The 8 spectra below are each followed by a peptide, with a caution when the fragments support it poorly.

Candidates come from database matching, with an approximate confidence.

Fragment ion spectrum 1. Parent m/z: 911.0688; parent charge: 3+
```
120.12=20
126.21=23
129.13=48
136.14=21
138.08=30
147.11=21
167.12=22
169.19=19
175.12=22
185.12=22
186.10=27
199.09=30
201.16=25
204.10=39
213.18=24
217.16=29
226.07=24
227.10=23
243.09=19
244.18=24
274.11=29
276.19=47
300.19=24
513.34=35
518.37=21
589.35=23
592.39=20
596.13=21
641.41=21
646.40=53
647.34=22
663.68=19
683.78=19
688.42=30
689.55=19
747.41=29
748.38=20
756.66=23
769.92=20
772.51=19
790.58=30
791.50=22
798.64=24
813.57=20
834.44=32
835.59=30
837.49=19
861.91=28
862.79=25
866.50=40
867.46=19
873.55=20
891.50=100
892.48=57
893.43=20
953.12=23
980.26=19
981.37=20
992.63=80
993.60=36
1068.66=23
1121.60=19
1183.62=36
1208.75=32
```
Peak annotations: 891.50 y9 | 992.63 y10 | 892.48 y9 M+1 | 646.40 y6 | 276.19 y2 | 993.60 y10 M+1 | 1183.62 b11-H3PO4 | 834.44 y8 | 1208.75 y22²⁺ | 688.42 b6 | 747.41 y7 | 589.35 y5 | 647.34 y6 M+1 | 175.12 y1 | 185.12 b2-H2O | 518.37 y4 | 641.41 b11²⁺ | 592.39 b11-H3PO4²⁺ | 1121.60 y11
Peptide candidates:
#1 SDISERPS[+79.9663]VDDIESETGSTGALETR, 0.50
#2 S[+79.9663]DISERPSVDDIESETGSTGALETR, 0.30
#3 SDIS[+79.9663]ERPSVDDIESETGSTGALETR, 0.15

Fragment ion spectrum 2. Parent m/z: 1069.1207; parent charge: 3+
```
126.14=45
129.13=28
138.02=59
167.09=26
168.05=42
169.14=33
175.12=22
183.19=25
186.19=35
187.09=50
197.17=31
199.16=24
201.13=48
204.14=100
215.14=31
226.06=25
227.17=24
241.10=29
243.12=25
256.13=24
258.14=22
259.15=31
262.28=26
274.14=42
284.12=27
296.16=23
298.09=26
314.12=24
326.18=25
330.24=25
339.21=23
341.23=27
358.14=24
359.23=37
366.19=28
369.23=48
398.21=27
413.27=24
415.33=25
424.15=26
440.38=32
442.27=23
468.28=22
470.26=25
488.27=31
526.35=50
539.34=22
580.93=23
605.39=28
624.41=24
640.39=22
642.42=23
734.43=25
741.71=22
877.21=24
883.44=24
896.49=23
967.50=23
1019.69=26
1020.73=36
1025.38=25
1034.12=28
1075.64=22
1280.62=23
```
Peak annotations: no ion series assigned
Peptide candidates: unassigned

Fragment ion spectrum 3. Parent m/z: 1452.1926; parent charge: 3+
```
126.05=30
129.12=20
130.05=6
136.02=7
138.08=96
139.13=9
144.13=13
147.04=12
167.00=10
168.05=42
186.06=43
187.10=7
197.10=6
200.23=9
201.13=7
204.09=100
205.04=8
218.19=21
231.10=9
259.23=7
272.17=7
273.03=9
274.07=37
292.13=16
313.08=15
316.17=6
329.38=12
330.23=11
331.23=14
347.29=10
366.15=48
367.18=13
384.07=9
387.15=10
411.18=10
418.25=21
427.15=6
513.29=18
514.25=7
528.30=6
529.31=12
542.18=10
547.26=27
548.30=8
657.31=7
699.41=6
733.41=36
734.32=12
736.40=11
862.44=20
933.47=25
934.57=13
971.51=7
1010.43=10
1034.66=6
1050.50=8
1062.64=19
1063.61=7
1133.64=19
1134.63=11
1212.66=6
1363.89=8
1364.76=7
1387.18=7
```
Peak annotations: no ion series assigned
Peptide candidates: no peptide assigned

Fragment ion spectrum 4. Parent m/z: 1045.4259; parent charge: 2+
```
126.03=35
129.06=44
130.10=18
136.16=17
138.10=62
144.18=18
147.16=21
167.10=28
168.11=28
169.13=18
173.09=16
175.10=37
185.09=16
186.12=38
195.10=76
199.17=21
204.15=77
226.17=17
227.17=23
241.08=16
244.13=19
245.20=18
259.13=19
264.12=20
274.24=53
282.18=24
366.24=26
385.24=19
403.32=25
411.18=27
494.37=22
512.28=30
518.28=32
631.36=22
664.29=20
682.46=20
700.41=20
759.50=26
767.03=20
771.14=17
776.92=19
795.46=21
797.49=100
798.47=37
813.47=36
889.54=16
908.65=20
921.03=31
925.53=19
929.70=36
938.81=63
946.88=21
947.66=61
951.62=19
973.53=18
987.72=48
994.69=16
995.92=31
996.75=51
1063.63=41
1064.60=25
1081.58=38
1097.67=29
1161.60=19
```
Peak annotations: 797.49 y7-H3PO4 | 195.10 b2 | 274.24 y2 | 996.75 precursor-H3PO4²⁺ | 175.10 y1 | 813.47 b8 | 518.28 y4 | 512.28 b5 | 167.10 a2 | 411.18 b4 | 403.32 y3 | 282.18 b3 | 631.36 y5 | 795.46 b8-H2O or b15-H3PO4²⁺ | 700.41 y6-H3PO4 or b7 | 264.12 b3-H2O | 385.24 y3-H2O | 925.53 y8-H3PO4
Peptide candidates:
#1 GHSETSTLS[+79.9663]SQPS[+79.9663]IDEVR, 0.50
#2 GHSETSTLSS[+79.9663]QPS[+79.9663]IDEVR, 0.30
#3 GHSETSTLS[+79.9663]S[+79.9663]QPSIDEVR, 0.05
#4 GHSETST[+79.9663]LSSQPS[+79.9663]IDEVR, 0.05

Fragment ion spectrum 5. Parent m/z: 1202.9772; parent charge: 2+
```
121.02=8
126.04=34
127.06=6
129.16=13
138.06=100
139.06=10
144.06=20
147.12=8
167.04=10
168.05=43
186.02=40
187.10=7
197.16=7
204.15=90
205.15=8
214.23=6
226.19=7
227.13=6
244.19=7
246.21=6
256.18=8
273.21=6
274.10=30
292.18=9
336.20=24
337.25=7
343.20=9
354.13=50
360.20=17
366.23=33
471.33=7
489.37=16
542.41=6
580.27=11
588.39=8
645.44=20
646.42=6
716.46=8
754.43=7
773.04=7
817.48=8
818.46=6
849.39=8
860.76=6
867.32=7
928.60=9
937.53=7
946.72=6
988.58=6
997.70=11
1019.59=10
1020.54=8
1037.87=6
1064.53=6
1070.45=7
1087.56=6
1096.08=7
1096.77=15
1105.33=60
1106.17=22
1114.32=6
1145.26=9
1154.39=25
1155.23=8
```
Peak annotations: 354.13 b3 | 1154.39 precursor-H3PO4²⁺ | 336.20 b3-H2O | 645.44 y6 | 360.20 y3 | 489.37 y4 | 129.16 y1-H2O | 580.27 b5 | 343.20 y3-NH3 | 928.60 y9-H2O | 817.48 y8 | 147.12 y1 | 716.46 y7 | 588.39 y5 | 849.39 b8-H2O | 471.33 y4-H2O | 867.32 b8 | 754.43 b7 | 246.21 y2 | 646.42 y6 M+1
Peptide candidates:
#1 SEHPESSLS[+79.9663]S[+79.9663]EEETAGVENVK, 0.65
#2 SEHPESSLS[+79.9663]SEEET[+79.9663]AGVENVK, 0.10
#3 SEHPESSLSS[+79.9663]EEET[+79.9663]AGVENVK, 0.10
#4 SEHPES[+79.9663]SLS[+79.9663]SEEETAGVENVK, 0.05

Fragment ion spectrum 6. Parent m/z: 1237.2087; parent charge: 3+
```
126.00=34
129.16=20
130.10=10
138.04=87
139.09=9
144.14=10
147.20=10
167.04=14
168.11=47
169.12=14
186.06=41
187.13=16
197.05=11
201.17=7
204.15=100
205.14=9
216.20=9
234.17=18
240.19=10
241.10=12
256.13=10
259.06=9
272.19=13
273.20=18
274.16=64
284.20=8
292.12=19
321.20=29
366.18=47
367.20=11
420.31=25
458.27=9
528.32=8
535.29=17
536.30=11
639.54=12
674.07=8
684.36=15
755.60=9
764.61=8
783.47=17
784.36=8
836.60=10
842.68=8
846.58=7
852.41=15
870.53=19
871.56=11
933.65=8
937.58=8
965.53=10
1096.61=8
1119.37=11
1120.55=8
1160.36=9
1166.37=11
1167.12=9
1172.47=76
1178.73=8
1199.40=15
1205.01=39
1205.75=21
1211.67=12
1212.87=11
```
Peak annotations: 1205.01 precursor-H3PO4³⁺ | 321.20 y3 | 420.31 y4 | 129.16 y1-H2O | 870.53 b7 | 234.17 y2 | 783.47 b6 | 535.29 y5 | 684.36 b5 | 272.19 b2 | 639.54 y12²⁺ | 1211.67 b10 | 1212.87 b10 M+1 | 871.56 b7 M+1 | 147.20 y1 | 836.60 y8 | 965.53 y9 | 458.27 b3 | 755.60 b13-H3PO4²⁺ | 216.20 y2-H2O | 784.36 b6 M+1 | 1096.61 b9 | 674.07 y13-H3PO4²⁺ | 846.58 y16-H3PO4²⁺
Peptide candidates:
#1 DRWPEVSPEDTQS[+79.9663]LSLSEES[+79.9663]PSKETSLDVSSK, 0.20
#2 DRWPEVSPEDTQSLS[+79.9663]LSEES[+79.9663]PSKETSLDVSSK, 0.15
#3 DRWPEVSPEDT[+79.9663]QSLSLSEES[+79.9663]PSKETSLDVSSK, 0.15
#4 DRWPEVSPEDTQSLSLS[+79.9663]EES[+79.9663]PSKETSLDVSSK, 0.10

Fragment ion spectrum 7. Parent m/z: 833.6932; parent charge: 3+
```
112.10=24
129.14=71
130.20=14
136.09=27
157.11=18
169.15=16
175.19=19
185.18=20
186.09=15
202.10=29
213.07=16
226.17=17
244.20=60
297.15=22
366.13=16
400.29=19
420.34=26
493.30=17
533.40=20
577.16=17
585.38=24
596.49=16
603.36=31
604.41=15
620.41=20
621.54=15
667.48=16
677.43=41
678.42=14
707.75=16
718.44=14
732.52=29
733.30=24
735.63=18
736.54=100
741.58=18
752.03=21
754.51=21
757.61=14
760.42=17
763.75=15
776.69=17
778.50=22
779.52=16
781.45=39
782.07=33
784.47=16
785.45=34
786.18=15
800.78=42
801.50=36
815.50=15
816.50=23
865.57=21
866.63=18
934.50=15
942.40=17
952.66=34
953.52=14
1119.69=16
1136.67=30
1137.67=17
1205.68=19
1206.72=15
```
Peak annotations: 244.20 y2-H2O | 677.43 y7 | 801.50 precursor-H3PO4³⁺ | 952.66 y10 | 1136.67 y12 | 202.10 b2 | 420.34 y4 | 778.50 y8 | 752.03 y15²⁺ | 865.57 y9 | 620.41 y6 | 185.18 b2-NH3 | 533.40 y5 | 1205.68 y13-H3PO4 | 175.19 y1 | 1137.67 y12 M+1 | 667.48 y14-H3PO4²⁺ | 1119.69 b22²⁺ | 953.52 y10 M+1 | 678.42 y7 M+1
Peptide candidates:
#1 SNSTETLS[+79.9663]PAKS[+79.9663]PSSSTGSIASSR, 0.45
#2 SNST[+79.9663]ETLSPAKS[+79.9663]PSSSTGSIASSR, 0.10
#3 SNSTETLS[+79.9663]PAKSPSS[+79.9663]STGSIASSR, 0.05
#4 SNSTETLS[+79.9663]PAKSPS[+79.9663]SSTGSIASSR, 0.05

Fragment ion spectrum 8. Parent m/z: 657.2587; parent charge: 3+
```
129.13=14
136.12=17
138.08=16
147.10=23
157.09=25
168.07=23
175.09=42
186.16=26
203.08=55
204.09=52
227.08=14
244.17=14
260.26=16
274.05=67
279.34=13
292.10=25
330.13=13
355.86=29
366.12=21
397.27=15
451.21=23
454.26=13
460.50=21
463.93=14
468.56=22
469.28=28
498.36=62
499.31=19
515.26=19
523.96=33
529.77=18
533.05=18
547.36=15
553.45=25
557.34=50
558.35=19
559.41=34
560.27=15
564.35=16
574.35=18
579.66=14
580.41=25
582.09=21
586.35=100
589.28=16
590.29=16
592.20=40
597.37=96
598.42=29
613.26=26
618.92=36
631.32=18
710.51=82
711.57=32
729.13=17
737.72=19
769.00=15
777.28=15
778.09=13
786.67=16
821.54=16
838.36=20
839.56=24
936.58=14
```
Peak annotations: 597.37 y5 | 710.51 y6 | 498.36 y4 | 203.08 b2 | 557.34 b9-H2O²⁺ or y14-H3PO4³⁺ | 175.09 a2 | 711.57 y6 M+1 | 598.42 y5 M+1 | 355.86 y6²⁺ | 613.26 b5 | 580.41 y5-NH3 | 839.56 y7 | 147.10 y1 | 499.31 y4 M+1 | 515.26 b5-H3PO4 | 260.26 y2 | 821.54 y7-H2O | 397.27 y3 | 936.58 y8 | 129.13 y1-H2O
Peptide candidates:
#1 SDDS[+79.9663]KSS[+79.9663]S[+79.9663]PELVTHLK, 0.40
#2 SDDS[+79.9663]KS[+79.9663]SS[+79.9663]PELVTHLK, 0.25
#3 SDDSKS[+79.9663]S[+79.9663]S[+79.9663]PELVTHLK, 0.15

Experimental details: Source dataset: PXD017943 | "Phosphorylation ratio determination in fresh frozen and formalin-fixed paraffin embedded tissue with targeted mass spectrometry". The analysed material came from Homo sapiens. Instrument | Orbitrap Fusion Lumos. Fragment masses are of low resolution, good to about 0.5 m/z.